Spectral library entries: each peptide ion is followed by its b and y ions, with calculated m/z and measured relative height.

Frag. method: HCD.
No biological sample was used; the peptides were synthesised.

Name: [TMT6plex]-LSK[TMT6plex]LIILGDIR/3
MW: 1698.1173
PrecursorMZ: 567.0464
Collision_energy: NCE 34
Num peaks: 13
175.119 50 y1
288.203 979 y2
343.254 20 b1
394.276 20 b3(2+)
450.818 40 b4(2+)
507.360 120 b5(2+)
563.902 130 b6(2+)
620.444 60 b7(2+)
648.955 20 b8(2+)
678.942 20 y10(2+)
686.420 10 y6
706.468 999 b9(2+)
763.010 10 b10(2+)

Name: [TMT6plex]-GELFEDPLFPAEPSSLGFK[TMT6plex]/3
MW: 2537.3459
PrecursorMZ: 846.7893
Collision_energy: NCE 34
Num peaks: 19
376.276 240 y1
416.234 50 b2
482.787 210 y7(2+)
523.344 130 y2
529.318 100 b3
580.366 480 y3
631.353 220 y10(2+)
676.387 130 b4
693.450 160 y4
704.887 90 y11(2+)
780.482 120 y5
805.429 140 b5
867.514 90 y6
920.456 999 b6
964.567 969 y7
1093.609 70 y8
1130.593 480 b8
1261.699 290 y10
1277.661 350 b9

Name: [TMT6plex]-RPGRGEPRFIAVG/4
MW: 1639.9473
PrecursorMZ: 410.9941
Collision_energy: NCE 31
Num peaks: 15
175.108 50 y2
193.639 20 b1(2+)
294.842 60 b6(3+)
348.727 10 b4(2+)
379.226 60 b8(3+)
428.249 70 b9(3+)
441.759 50 b6(2+)
465.944 310 b10(3+)
489.623 999 b11(3+)
490.285 390 b7(2+)
522.646 80 b12(3+)
628.349 10 y12(2+)
698.412 10 b10(2+)
733.931 20 b11(2+)
759.451 20 y7

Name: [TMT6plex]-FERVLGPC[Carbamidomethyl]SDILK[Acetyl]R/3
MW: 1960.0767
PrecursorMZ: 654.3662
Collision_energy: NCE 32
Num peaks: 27
175.119 370 y1
331.695 110 b3(2+)
345.224 40 y2
381.229 40 b4(2+)
437.771 50 b5(2+)
458.309 70 y3
466.282 80 b6(2+)
506.281 50 b2
514.808 20 b7(2+)
515.771 140 y8(2+)
544.282 80 y9(2+)
571.393 440 y4
594.823 50 b8(2+)
638.339 30 b9(2+)
686.420 80 y5
695.853 999 b10(2+)
728.409 60 y12(2+)
752.395 240 b11(2+)
773.452 120 y6
792.930 30 y13(2+)
808.937 290 b12(2+)
893.990 160 b13(2+)
933.482 70 y7
1030.535 70 y8
1087.556 130 y9
1200.641 20 y10
1299.709 20 y11